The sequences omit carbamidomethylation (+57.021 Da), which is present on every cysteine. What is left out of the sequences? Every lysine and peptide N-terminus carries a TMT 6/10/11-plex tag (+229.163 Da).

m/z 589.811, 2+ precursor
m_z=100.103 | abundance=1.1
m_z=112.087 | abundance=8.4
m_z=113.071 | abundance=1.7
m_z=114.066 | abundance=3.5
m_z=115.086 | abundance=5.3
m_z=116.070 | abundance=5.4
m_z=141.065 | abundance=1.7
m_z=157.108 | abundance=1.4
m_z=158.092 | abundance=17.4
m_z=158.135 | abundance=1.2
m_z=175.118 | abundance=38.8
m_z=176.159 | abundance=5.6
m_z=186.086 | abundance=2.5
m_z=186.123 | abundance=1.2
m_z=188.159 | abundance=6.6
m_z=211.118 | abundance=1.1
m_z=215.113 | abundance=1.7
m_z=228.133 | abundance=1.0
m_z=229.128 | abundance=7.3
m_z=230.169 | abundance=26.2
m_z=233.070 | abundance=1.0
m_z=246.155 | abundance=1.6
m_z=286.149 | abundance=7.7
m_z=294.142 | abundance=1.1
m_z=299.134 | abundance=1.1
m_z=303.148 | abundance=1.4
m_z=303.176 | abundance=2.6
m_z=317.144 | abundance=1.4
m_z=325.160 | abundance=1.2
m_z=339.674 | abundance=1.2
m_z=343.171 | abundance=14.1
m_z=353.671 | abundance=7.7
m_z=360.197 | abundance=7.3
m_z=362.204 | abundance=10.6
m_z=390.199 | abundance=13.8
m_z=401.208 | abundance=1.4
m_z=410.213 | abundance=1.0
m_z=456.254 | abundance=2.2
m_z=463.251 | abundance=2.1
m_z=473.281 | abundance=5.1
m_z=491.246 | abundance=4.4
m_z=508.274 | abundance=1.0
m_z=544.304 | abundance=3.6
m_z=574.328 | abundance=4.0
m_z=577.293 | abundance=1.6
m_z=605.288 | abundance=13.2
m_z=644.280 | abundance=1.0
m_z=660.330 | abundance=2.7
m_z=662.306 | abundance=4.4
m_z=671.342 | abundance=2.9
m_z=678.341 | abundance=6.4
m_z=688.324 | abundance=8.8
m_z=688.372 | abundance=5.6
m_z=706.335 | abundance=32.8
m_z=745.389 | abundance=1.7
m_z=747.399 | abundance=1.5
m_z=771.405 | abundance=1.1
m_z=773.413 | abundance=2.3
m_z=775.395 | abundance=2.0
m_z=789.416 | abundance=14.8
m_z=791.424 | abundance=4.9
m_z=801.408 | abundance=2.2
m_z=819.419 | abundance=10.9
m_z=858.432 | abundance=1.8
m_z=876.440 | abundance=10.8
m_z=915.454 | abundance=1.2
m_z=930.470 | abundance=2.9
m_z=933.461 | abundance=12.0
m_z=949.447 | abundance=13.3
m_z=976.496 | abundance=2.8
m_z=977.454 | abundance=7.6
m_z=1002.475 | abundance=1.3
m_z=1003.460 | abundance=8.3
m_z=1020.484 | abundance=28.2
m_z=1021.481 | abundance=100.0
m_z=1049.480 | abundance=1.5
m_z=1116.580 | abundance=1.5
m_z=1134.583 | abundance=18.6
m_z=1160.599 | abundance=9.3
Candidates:
#1 CTNTIGGAR [99%]
Modifications: only the fixed ones
Calculated mass: 1177.6076 Da
Share of listed intensity explained: 54%
Cleavages seen: 8 of 8
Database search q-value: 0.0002
Observed mass: 1177.607 Da
Stretches of unproven order: none
Peaks accounted for:
175.118 → y1
246.155 → y2
303.176 → y3
360.197 → y4
473.281 → y5
574.328 → y6
688.372 → y7
789.416 → y8
390.199 → b1
491.246 → b2
605.288 → b3
706.335 → b4
819.419 → b5
876.440 → b6
933.461 → b7
157.108 → y1-H2O
158.092 → y1-NH3
229.128 → y2-NH3
286.149 → y3-NH3
343.171 → y4-NH3
456.254 → y5-NH3
671.342 → y7-NH3
771.405 → y8-H2O
688.324 → b4-H2O
801.408 → b5-H2O
858.432 → b6-H2O
915.454 → b7-H2O
362.204 → a1
463.251 → a2
577.293 → a3
678.341 → a4
791.424 → a5
186.086 → internal-GGA
228.133 → internal-IGG
299.134 → internal-TNT-H2O
317.144 → internal-TNT
112.087 → immonium R-NH3
230.169 → cleaved tag

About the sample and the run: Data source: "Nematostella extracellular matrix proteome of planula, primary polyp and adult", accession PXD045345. Source species: Nematostella vectensis. Recorded for this sample: material: decellularized mesoglea (extracellular matrix). Protease used: trypsin. Instrument used: Q Exactive.